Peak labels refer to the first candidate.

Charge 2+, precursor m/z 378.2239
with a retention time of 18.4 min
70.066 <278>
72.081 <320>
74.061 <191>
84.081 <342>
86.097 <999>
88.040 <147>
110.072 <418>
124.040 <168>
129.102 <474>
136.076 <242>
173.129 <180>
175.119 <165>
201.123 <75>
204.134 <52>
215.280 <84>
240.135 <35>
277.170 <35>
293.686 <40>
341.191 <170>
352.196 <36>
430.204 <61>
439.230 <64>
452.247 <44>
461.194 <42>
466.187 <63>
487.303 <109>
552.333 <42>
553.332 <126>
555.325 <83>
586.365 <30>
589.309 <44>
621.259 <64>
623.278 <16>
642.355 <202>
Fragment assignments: 74.06 -> imm. T, 84.08 -> imm. K-NH3, 86.10 -> imm. L/I, 110.07 -> imm. H, 129.10 -> y1-H2O, 173.13 -> a2, 201.12 -> b2, 204.13 -> y2, 341.19 -> y3, 352.20 -> internal TIH, 439.23 -> internal STIH, 555.33 -> y5, 642.36 -> y6
Candidate: LSTIHGK [fairly confident]
Modified residues: none; Elemental formula: C33H58N10O10; Theoretical neutral mass: 754.4337 Da; Precursor error: -0.6 ppm; Matched intensity: 60%; Cleavages seen: 4 of 6; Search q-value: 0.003; Protein match: Dedicator of cytokinesis protein 7 (Dock7, Q8R1A4); Taxon: Mus musculus

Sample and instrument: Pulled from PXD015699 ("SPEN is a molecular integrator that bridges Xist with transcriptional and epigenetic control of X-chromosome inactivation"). This sample is of Mus musculus origin. Sample details: material: nuclear extract; extract: GFP-trap immunoprecipitate. enzyme=trypsin. Which instrument and fragmentation? Q Exactive HF-X and HCD.